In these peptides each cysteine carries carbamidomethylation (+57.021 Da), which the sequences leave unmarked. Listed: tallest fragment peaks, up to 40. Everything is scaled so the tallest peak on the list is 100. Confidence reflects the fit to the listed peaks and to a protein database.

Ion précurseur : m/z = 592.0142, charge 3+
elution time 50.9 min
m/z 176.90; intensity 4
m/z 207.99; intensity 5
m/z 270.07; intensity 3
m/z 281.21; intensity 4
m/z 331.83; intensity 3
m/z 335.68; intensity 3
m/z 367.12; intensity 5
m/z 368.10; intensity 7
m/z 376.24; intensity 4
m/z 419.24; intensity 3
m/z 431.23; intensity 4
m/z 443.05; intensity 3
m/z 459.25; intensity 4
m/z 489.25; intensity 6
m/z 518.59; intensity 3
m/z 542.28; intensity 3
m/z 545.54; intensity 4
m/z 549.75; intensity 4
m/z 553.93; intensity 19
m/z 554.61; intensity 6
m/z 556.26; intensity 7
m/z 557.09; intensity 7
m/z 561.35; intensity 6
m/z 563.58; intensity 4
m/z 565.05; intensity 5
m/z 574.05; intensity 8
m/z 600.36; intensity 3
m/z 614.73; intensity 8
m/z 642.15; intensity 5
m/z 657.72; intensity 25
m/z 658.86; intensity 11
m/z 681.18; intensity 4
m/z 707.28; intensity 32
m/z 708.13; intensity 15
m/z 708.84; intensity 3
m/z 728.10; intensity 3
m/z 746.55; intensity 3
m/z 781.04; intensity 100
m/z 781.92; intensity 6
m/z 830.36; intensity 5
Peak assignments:
459.25	b4
553.93	y15³⁺
565.05	y10²⁺
614.73	y11²⁺
657.72	y12²⁺
707.28	y13²⁺
781.04	y14²⁺
Possible identities: {"IVM[Oxidation]VSVSQLIAEAIKR as its M+1 isotope": "about even"}
Neutral mass: 1773.021 Da (M+1 peak)

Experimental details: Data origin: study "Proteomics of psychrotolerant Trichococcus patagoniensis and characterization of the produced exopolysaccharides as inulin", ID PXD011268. The sample analysed here came from Trichococcus patagoniensis. Conditions of this sample: strain: DSM 18806T; material: cells; treatment: growth at 30 °C; extract: French press lysate, in-gel tryptic digest; fraction: gel slice d. The enzyme used for digestion was trypsin. Instrument: LTQ Orbitrap, CID. The fragment scans are low resolution (about ±0.5 m/z).